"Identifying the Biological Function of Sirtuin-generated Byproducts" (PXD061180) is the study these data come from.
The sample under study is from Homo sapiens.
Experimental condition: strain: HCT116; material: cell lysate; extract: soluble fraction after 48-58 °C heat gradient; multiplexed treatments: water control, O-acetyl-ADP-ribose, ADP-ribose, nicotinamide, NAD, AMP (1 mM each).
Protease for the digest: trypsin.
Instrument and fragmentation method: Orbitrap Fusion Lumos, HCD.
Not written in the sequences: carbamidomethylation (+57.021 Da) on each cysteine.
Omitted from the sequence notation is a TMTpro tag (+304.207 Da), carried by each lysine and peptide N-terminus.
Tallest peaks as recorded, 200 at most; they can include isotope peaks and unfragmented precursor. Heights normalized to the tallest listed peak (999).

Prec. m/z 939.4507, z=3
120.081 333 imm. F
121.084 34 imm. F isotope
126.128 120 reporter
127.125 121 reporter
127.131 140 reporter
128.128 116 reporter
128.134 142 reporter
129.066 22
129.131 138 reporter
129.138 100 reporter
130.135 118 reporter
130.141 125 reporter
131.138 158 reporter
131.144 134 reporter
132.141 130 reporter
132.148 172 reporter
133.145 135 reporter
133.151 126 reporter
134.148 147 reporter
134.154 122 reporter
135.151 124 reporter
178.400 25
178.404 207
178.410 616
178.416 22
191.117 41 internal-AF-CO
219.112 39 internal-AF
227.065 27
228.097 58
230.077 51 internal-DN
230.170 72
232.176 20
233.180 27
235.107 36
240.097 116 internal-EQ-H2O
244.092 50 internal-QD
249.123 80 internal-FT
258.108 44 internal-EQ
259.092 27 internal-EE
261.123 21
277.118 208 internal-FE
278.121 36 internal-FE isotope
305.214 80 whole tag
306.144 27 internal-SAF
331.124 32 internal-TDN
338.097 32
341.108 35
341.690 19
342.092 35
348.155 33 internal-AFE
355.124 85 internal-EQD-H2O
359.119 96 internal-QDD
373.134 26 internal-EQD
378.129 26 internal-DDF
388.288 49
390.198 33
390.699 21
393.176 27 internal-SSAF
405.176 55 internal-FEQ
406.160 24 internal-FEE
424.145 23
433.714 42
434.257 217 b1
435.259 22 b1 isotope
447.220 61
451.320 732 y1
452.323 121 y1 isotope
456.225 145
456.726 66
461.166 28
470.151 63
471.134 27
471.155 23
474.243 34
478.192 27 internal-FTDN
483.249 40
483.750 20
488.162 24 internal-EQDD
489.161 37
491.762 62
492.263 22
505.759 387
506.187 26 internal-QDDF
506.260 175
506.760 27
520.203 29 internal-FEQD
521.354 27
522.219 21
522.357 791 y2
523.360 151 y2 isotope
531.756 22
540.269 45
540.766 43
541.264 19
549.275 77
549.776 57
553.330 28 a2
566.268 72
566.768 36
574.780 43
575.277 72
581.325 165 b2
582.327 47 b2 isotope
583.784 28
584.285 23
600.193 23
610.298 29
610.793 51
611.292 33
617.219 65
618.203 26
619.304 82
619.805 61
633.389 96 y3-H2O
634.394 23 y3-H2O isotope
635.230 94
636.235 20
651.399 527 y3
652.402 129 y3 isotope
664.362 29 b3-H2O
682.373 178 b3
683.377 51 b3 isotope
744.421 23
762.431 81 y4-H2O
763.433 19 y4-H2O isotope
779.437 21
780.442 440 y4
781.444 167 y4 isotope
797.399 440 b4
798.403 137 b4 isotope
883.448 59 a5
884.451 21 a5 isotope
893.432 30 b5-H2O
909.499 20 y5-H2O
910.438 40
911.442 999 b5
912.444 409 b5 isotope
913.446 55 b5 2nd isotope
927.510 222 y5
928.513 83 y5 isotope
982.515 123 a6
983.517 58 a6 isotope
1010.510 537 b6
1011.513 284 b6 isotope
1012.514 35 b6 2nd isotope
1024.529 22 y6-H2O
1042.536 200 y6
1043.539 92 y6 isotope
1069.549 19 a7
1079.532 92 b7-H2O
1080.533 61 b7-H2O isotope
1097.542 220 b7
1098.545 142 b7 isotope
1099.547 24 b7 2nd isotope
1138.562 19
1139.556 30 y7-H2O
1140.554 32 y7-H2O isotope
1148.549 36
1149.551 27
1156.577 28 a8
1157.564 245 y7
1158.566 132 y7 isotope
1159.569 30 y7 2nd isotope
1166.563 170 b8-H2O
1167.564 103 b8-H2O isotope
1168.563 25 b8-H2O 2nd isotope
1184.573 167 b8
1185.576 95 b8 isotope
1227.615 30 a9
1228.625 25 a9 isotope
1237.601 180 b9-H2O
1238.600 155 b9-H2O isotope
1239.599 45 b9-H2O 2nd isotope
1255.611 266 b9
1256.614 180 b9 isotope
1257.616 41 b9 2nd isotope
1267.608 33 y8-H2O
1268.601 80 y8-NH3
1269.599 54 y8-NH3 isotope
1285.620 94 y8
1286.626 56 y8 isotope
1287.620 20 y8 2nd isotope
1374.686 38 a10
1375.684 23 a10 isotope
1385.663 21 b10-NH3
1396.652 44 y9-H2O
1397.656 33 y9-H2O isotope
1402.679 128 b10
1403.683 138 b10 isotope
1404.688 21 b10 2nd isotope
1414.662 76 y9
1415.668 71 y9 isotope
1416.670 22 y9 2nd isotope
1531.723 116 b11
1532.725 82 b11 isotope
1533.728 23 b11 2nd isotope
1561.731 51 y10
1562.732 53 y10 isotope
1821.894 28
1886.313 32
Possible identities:
* EFTDNVSSAFEQDDFEEAK: 99%
Intensity explained: 80%; Bonds covered: 18 of 18; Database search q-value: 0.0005; Species: Homo sapiens; Measured neutral mass: 2815.330 Da; Residues whose order the peaks leave open: none